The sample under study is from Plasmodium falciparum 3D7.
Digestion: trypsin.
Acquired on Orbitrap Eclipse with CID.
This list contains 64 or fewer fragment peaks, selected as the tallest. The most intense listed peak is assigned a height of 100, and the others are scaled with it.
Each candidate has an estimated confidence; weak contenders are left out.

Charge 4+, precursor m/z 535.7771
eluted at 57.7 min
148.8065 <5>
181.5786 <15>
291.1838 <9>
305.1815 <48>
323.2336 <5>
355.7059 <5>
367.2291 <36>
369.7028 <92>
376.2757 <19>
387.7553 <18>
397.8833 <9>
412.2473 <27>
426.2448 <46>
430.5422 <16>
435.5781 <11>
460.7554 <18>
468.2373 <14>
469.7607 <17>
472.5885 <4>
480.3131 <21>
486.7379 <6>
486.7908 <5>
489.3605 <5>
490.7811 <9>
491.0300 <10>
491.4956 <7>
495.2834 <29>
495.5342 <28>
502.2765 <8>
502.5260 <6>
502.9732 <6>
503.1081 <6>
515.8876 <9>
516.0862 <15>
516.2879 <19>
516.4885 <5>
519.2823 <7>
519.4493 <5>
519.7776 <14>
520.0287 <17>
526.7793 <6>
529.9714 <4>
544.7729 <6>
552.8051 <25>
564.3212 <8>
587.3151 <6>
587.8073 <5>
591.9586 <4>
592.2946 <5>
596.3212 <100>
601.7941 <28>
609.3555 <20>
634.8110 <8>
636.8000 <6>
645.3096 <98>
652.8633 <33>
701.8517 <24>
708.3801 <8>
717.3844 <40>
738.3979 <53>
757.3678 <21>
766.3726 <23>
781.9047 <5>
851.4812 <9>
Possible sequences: {"[TMT6plex]-HLEEISNM[Oxidation]S[Phospho]ERIK[TMT6plex]": 0.99}
Monoisotopic mass: 2139.0801 Da
Error: -0.4 ppm
Share of listed intensity explained: 75%
Bond coverage: 11 of 12
Precursor neutral mass: 2139.079 Da
Residues whose order the peaks leave open: M8-S9
Assignments: 305.1815: b(3)^2 | 323.2336: y(3)^2 | 367.2291: b(1) | 369.7028: b(4)^2 | 376.2757: y(1) | 387.7553: y(4)^2 | 426.2448: b(5)^2 | 430.5422: y(8)^3 | 460.7554: b(6)-H2O^2 | 468.2373: y(9)^3 | 469.7607: b(6)^2 | 480.3131: b(2) | 489.3605: y(2) | 519.7776: precursor-CH4SO^4 | 520.0287: precursor-CH4SO^4 M+1 | 526.7793: b(7)^2 | 544.7729: y(6)^2 | 552.8051: y(7)-H3PO4^2 | 591.9586: y(12)^3 | 592.2946: y(12)^3 M+1 | 596.3212: y(8)-H3PO4^2 | 601.7941: y(7)^2 | 609.3555: b(3) | 634.8110: b(9)-H3PO4^2 | 636.8000: y(8)-NH3^2 | 645.3096: y(8)^2 | 652.8633: y(9)-H3PO4^2 | 701.8517: y(9)^2 | 717.3844: y(10)-H3PO4^2 | 738.3979: b(4) | 757.3678: y(10)-H2O^2 | 766.3726: y(10)^2 | 781.9047: y(11)-H3PO4^2 | 851.4812: b(5)